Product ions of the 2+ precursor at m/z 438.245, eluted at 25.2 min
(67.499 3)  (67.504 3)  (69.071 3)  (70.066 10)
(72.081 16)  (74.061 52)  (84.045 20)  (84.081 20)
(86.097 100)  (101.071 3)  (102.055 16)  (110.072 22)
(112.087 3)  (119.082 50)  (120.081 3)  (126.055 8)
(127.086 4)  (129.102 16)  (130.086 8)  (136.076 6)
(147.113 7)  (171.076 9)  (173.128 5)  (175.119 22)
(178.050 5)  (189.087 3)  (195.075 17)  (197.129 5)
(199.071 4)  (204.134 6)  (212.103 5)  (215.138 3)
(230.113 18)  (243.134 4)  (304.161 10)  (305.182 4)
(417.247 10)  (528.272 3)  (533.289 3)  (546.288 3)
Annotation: 147.113 y1; 204.134 y2; 305.182 y3; 533.289 y5; 230.113 b2; 129.102 y1-18; 130.086 y1-17; 212.103 b2-18; 74.061 a1; 84.045 imm. Q-17; 84.081 imm. K-17; 86.097 imm. L/I; 101.071 imm. Q
Peptide: TQIDLTGK
Chance of being right: 0.99
Modifications: none
Formula: C37H66N10O14
Calculated mass: 874.4760 Da
Intensity explained: 51%
Cleavages seen: 5 of 7
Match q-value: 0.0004
Protein match: Amidase enhancer domain protein (lytB, A0A0B6AHN6)
Taxon: Priestia megaterium
Neutral mass: 874.475 Da

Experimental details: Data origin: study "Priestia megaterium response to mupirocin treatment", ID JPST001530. Sample from Priestia megaterium NBRC 15308 = ATCC 14581. The sample: strain: NBRC 15308 (ATCC 14581). The protein sample was treated with trypsin for digestion. MS instrument: Q Exactive.